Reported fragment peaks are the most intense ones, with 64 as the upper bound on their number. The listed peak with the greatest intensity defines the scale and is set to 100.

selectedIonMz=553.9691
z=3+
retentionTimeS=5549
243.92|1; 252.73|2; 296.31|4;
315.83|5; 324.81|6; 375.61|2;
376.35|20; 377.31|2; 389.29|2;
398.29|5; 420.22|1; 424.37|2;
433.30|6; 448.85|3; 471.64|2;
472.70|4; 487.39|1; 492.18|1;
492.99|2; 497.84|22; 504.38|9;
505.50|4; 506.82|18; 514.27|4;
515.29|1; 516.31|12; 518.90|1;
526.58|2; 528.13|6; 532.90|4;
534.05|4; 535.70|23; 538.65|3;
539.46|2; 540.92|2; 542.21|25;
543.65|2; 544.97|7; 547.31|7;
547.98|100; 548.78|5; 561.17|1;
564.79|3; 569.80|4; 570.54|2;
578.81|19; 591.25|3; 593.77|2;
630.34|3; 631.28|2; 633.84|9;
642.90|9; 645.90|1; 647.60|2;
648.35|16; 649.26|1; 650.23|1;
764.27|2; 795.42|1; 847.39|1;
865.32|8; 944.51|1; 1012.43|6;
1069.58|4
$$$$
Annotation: y1 +K[+229.1629] 376.35, y2 +Q 504.38, y3 +S 591.25, y3²⁺ 296.31, y4 +G 648.35, y4²⁺ 324.81, y5²⁺ +F 398.29, y6²⁺ +T 448.85, b4 764.27, b5 +T 865.32, b5²⁺ 433.30, b6 +F 1012.43, b6²⁺ 506.82, b7 +G 1069.58, b7²⁺ 535.70, b8²⁺ +S 578.81, b9²⁺ +Q 642.90, y4-H2O 630.34, b6-H2O²⁺ 497.84, b9-H2O²⁺ 633.84, p-H2O³⁺ 547.98, y1 iso1 377.31, y2 iso1 505.50, y4 iso1 649.26
Top hit: [+229.1629]-C[+57.0215]LFNTFGSQK[+229.1629]
ID confidence: almost certain
PTMs: a TMT 6/10/11-plex tag on the N-terminus, carbamidomethylation on C1 and a TMT 6/10/11-plex tag on K10 | Molecular formula: C69[13C]8H120N16[15N]2O20S | Monoisotopic mass: 1658.8856 Da | Mass error: -0.1 ppm | Explained intensity: 69% | Backbone bonds with an ion: 6 of 9 | Source protein: OX-2 membrane glycoprotein (Cd200, O54901) | Protein positions: 121-130 | Measured neutral mass: 1658.885 Da | Stretches of unproven order: C1-N4

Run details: organism=Mus musculus. Digestion enzyme: trypsin. Ion dissociation was performed by CID. The fragment scans are low resolution (about ±0.5 m/z).